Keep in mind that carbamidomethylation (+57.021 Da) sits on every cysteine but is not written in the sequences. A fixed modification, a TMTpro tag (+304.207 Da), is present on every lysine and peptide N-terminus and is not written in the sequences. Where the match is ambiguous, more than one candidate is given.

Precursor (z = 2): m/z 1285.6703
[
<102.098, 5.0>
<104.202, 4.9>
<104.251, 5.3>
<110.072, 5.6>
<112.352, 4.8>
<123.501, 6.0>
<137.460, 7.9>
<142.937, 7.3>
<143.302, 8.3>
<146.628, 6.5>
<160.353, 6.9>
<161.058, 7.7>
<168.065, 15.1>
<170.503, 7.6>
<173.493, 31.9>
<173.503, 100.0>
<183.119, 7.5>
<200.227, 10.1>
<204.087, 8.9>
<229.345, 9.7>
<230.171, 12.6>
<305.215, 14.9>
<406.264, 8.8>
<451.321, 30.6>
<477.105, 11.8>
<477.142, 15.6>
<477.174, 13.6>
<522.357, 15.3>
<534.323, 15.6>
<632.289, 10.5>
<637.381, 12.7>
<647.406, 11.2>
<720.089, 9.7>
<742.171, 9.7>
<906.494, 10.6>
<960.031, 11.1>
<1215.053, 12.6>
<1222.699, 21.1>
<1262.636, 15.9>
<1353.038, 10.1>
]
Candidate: TQLEELEDELQATEDAK, 0.90
Mods: only the fixed ones; Monoisotopic mass: 2569.3256 Da; Bond coverage: 7 of 16; Neutral mass: 2569.326 Da; Residues whose order the peaks leave open: E4-D8, E9-E14
Peak annotations:
  305.215 intact tag
  406.264 b1
  451.321 y1
  522.357 y2
  534.323 b2
  637.381 y3
  647.406 b3
  1262.636 b8

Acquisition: Organism of origin: Mus musculus. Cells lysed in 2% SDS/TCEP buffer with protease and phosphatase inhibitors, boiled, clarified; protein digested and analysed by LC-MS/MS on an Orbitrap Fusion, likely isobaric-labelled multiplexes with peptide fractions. Proteins were digested with trypsin. Instrument used: Orbitrap Fusion. Fragmentation used: HCD.